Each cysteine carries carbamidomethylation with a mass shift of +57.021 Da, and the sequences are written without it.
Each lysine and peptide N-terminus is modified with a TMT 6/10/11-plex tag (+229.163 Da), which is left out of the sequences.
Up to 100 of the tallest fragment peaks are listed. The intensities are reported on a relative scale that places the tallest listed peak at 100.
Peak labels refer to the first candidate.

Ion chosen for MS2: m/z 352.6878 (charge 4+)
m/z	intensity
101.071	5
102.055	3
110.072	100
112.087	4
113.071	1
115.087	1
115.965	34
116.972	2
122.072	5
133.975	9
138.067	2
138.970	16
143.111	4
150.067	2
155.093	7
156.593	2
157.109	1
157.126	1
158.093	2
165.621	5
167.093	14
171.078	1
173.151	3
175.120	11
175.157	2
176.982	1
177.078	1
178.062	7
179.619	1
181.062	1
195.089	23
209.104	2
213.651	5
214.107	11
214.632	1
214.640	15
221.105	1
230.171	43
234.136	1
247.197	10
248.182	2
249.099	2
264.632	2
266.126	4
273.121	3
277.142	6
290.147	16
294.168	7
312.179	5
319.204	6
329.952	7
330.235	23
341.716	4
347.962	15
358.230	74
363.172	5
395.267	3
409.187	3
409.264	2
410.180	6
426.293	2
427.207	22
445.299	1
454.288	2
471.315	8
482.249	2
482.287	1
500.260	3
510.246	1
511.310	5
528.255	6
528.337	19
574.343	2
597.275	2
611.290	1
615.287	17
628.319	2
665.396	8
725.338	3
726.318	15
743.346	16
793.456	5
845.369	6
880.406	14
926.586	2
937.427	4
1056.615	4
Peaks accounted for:
290.147: y2
427.207: y3
214.107: y3^2
528.255: y4
264.632: y4^2
615.287: y5
743.346: y6
880.406: y7
937.427: y8
358.230: b1
471.315: b2
528.337: b3
665.396: b4
793.456: b5
273.121: y2-NH3
410.180: y3-NH3
510.246: y4-H2O
597.275: y5-H2O
725.338: y6-H2O
726.318: y6-NH3
363.172: y6-H2O^2
454.288: b2-NH3
511.310: b3-NH3
330.235: a1
167.093: internal GH-CO
195.089: internal GH
266.126: internal HQ
294.168: internal HR
482.249: internal STHR
101.071: imm Q
110.072: imm H
112.087: imm R-NH3
230.171: cleaved tag
Likeliest peptide: QLGHQSTHRD - confident, 99%
Mods: only the fixed ones
Chemical formula: C55[13C]4H95N20[15N]O19
Theoretical neutral mass: 1406.7218 Da
Bond coverage: 8 of 9
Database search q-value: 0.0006
Taxon: Homo sapiens
Residues whose order the peaks leave open: R9-D10

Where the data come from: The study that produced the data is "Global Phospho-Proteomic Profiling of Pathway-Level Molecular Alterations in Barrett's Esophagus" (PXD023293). This one is from Homo sapiens. The sample was digested using trypsin. MS instrument: Q Exactive HF-X. Charge deconvolution was applied to those fragments whose charge was readable.